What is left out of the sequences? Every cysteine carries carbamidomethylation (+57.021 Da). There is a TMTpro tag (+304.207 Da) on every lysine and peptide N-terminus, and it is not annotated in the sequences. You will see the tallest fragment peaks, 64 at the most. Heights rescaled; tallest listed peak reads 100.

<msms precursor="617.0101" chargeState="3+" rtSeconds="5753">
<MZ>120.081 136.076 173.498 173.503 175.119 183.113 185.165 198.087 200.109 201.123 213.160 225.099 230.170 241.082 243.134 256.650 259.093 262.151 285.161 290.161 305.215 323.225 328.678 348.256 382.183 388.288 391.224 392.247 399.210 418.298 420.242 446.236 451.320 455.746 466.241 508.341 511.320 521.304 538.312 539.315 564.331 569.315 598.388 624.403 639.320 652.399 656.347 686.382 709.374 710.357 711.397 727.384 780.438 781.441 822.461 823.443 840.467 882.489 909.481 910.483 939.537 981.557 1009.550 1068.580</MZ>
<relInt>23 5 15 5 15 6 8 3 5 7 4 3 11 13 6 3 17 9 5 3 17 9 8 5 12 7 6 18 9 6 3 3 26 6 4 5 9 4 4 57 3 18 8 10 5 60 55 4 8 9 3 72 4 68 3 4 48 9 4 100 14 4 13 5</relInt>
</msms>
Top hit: SFLEEVLASGLHSR (confidence 0.99)
Modified residues: only the fixed ones
Calculated mass: 1848.0066 Da
Matched intensity: 82%
Bond coverage: 13 of 13
Organism: Rattus norvegicus
Residues whose order the peaks leave open: none
Interpreted peaks: [(910.483, "b5"), (727.384, "y7"), (781.441, "b4"), (652.399, "b3"), (539.315, "b2"), (656.347, "y6"), (840.467, "y8"), (120.081, "immonium F"), (392.247, "b1"), (569.315, "y5"), (305.215, "tag ion"), (259.093, "int. EE"), (175.119, "y1"), (939.537, "y9"), (1009.550, "b6"), (241.082, "int. EE-H2O"), (382.183, "y3-NH3"), (624.403, "a3"), (511.320, "a2"), (262.151, "y2"), (710.357, "y7-NH3"), (399.210, "y3"), (882.489, "a5"), (328.678, "y6++"), (709.374, "y7-H2O"), (185.165, "int. VL-CO"), (243.134, "int. LE"), (200.109, "y3++"), (285.161, "y5++"), (1068.580, "y10"), (639.320, "y6-NH3"), (981.557, "a6"), (521.304, "b2-H2O"), (823.443, "y8-NH3"), (213.160, "int. VL"), (225.099, "int. HS"), (256.650, "y4++"), (822.461, "y8-H2O")]

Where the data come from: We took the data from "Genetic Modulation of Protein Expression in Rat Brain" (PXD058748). The sample was prepared from Rattus norvegicus. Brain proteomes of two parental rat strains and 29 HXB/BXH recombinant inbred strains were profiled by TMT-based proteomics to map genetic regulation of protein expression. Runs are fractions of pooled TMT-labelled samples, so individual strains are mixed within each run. Sample conditions: material: whole brain. Protease: trypsin. Measured on Orbitrap Fusion (HCD).